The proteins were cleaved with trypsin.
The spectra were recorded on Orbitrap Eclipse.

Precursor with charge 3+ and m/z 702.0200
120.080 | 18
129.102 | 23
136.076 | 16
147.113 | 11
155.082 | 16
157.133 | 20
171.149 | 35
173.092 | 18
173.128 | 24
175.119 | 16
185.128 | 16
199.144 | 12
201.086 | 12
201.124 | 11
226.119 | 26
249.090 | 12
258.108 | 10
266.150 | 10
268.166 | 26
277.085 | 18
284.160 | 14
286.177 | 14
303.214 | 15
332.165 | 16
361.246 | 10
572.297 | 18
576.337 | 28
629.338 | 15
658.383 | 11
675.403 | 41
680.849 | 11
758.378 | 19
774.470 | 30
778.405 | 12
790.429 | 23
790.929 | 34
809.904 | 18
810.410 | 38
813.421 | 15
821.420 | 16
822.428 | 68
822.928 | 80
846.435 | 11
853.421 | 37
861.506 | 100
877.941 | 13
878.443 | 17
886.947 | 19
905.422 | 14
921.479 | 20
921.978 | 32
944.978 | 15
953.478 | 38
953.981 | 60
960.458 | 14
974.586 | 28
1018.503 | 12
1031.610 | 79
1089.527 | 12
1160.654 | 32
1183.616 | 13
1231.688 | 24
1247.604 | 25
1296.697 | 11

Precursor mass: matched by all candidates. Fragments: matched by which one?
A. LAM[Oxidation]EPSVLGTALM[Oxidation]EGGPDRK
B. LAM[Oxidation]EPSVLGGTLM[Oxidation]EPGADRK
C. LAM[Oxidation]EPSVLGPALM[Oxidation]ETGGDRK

A. b and y ions with a match: 14 for A, 9 for B and 9 for C.

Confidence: almost certain, 99%
Peaks accounted for:
129.102 → y1-H2O+
147.113 → y1+
157.133 → a2+
185.128 → b2+
266.150 → int PSV-H2O
268.166 → b3-CH4SO+
284.160 → int PSV
286.177 → int TAL
303.214 → y2+
332.165 → b3+
629.338 → y6+
680.849 → y13++
758.378 → y7+
790.429 → y16-CH4SO++
790.929 → y16-CH4SO++ M+1
813.421 → y16-H2O++
822.428 → y16++
822.928 → y16++ M+1
877.941 → y17-H2O++
878.443 → y17-NH3++
886.947 → y17++
905.422 → y8+
960.458 → y18++
1018.503 → y9+
1089.527 → y10+
1183.616 → y12-CH4SO+
1247.604 → y12+
1296.697 → y13-CH4SO+